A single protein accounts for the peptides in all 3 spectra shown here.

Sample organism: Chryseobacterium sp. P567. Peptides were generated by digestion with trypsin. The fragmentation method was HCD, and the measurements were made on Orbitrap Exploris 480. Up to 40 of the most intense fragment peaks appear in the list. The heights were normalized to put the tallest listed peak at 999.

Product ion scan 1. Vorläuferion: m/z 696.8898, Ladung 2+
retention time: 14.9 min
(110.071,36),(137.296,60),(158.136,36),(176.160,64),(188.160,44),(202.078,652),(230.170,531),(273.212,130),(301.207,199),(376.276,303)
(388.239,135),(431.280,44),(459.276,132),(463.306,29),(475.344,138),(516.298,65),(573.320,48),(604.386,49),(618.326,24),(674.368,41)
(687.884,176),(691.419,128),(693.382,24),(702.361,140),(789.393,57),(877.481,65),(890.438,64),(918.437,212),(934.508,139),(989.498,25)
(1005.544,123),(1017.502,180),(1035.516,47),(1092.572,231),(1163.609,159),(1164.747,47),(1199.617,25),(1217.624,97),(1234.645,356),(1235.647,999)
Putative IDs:
1. [TMT6plex]-ASAGGESEVK[TMT6plex] [99%]
Explained peaks: 376.276: y1 | 475.344: y2 | 604.386: y3 | 691.419: y4 | 877.481: y6 | 934.508: y7 | 1005.544: y8 | 1092.572: y9 | 301.207: b1 | 388.239: b2 | 459.276: b3 | 516.298: b4 | 573.320: b5 | 702.361: b6 | 789.393: b7 | 918.437: b8 | 1017.502: b9 | 273.212: a1 | 431.280: a3 | 674.368: a6 | 890.438: a8 | 687.884: parent-H2O++ | 230.170: whole tag

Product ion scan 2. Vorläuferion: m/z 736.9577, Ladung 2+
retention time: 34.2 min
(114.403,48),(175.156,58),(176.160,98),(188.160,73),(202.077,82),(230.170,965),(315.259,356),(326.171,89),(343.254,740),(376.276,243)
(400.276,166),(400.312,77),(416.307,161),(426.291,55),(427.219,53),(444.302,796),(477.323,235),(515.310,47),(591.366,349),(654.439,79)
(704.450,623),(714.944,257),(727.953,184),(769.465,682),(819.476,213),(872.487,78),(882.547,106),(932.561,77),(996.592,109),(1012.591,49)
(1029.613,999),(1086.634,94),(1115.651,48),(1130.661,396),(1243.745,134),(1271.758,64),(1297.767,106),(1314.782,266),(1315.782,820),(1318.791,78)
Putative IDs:
1. [TMT6plex]-LTPLDINTK[TMT6plex] [99%]
Explained peaks: 376.276: y1 | 477.323: y2 | 591.366: y3 | 704.450: y4 | 819.476: y5 | 932.561: y6 | 1029.613: y7 | 515.310: y7++ | 1130.661: y8 | 343.254: b1 | 444.302: b2 | 654.439: b4 | 769.465: b5 | 882.547: b6 | 996.592: b7 | 1012.591: y7-NH3 | 426.291: b2-H2O | 315.259: a1 | 416.307: a2 | 727.953: parent-H2O++ | 326.171: int. PLD | 427.219: int. TPLD | 230.170: whole tag

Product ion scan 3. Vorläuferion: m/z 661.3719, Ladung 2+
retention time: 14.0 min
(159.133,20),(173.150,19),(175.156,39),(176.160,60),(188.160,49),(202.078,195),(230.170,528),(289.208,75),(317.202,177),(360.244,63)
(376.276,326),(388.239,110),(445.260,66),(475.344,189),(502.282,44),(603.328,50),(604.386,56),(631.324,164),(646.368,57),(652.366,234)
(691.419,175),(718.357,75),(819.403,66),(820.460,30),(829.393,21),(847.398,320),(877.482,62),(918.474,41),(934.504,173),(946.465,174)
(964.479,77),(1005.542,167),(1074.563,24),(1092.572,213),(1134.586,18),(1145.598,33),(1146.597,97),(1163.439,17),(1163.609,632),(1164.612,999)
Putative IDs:
1. [TMT6plex]-SAGGESEVK[TMT6plex] [99%]
Explained peaks: 376.276: y1 | 475.344: y2 | 604.386: y3 | 691.419: y4 | 820.460: y5 | 877.482: y6 | 934.504: y7 | 1005.542: y8 | 317.202: b1 | 388.239: b2 | 445.260: b3 | 502.282: b4 | 631.324: b5 | 718.357: b6 | 847.398: b7 | 946.465: b8 | 829.393: b7-H2O | 289.208: a1 | 360.244: a2 | 603.328: a5 | 819.403: a7 | 918.474: a8 | 652.366: parent-H2O++ | 230.170: whole tag

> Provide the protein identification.
Small ribosomal subunit protein bS18 (rpsR, A0A1Z3W0Y0, Chryseobacterium indologenes).

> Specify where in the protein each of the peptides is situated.
ASAGGESEVK (10-19), SAGGESEVK (11-19), LTPLDINTK (21-29).

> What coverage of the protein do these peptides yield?
Covered residues: 19/100 (19%).